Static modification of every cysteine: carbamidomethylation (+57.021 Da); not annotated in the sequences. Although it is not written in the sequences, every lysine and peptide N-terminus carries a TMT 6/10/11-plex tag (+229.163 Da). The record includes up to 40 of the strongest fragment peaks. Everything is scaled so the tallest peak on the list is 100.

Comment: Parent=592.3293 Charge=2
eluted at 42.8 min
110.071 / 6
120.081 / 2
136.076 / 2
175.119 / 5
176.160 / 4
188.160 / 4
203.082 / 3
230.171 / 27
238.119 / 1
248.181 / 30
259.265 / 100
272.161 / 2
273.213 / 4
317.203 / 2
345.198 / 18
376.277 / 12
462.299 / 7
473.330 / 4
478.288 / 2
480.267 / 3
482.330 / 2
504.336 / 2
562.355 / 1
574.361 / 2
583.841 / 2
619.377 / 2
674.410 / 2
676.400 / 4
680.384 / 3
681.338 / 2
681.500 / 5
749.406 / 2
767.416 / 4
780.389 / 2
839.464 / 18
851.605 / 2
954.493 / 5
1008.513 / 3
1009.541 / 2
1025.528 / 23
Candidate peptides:
  SYLSSIER, probable, 90%
Modifications: only the fixed ones; Formula: C49[13C]4H87N12[15N]O17; Calculated mass: 1182.6447 Da; Bonds covered: 5 of 7; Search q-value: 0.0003; Species: Bacillus subtilis; Observed mass: 1182.644 Da
Identified fragments:
mz,ion
136.076,Y immonium
175.119,y1
230.171,cleaved tag
317.203,b1
480.267,b2
680.384,b4
749.406,b5-H2O
767.416,b5
1009.541,b7

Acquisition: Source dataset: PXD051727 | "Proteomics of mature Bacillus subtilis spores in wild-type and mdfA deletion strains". Taxonomy: Bacillus subtilis PY79. Sample conditions: strain: PY79; material: mature spores; extract: high pH reversed-phase peptide fraction; fraction: 4. Proteins were digested with trypsin. Spectrometer: Orbitrap Fusion.